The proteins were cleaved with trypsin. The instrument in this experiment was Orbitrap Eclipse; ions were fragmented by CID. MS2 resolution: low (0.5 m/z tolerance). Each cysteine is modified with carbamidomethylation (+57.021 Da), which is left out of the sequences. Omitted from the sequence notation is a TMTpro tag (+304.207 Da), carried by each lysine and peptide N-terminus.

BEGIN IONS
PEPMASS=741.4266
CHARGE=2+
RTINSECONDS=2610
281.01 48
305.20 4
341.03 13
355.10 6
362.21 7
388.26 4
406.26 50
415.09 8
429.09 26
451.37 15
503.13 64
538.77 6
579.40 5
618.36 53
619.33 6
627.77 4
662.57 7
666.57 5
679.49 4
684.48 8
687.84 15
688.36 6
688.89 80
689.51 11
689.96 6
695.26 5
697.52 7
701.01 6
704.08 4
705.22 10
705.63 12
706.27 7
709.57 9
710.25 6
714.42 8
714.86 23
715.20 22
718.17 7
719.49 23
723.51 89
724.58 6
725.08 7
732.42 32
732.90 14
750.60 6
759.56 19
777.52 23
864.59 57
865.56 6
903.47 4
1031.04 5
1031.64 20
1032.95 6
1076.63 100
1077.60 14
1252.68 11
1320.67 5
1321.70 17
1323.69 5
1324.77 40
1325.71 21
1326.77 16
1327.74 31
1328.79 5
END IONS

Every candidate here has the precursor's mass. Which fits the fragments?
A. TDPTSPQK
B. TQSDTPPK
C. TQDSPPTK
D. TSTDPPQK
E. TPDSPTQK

E

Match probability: 99%
Peak assignments: 406.26 [b1], 451.37 [y1], 538.77 [y7^2+], 579.40 [y2], 618.36 [b3], 619.33 [b3 13C], 688.36 [b4-NH3], 732.42 [precursor-H2O^2+], 759.56 [y4-H2O], 777.52 [y4], 864.59 [y5], 865.56 [y5 13C], 903.47 [b6], 1031.64 [b7], 1076.63 [y7], 1077.60 [y7 13C]